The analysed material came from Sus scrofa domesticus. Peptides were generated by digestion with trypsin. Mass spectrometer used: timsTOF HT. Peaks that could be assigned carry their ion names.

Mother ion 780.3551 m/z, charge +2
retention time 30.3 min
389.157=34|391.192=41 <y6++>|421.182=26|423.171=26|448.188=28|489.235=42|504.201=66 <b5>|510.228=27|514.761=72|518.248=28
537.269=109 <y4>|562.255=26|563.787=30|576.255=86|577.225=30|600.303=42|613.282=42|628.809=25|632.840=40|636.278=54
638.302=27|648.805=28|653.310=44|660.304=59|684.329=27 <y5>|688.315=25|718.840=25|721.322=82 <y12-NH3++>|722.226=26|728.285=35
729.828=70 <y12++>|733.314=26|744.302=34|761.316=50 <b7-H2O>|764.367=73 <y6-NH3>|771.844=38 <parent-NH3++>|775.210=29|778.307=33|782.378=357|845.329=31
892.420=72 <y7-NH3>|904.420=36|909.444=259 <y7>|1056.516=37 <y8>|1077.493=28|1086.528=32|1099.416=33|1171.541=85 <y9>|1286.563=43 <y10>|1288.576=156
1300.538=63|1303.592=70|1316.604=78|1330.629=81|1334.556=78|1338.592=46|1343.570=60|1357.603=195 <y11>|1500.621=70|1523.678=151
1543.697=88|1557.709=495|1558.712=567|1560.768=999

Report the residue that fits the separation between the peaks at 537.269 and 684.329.
The match is phenylalanine (F): gap 147.060, residue mass 147.068.

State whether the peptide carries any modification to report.
No, there is none to report.

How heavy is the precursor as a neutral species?
(m/z − 1.00728) × 2 = 1558.696 Da.

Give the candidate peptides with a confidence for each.
TTADDFQPFFNEK, 99%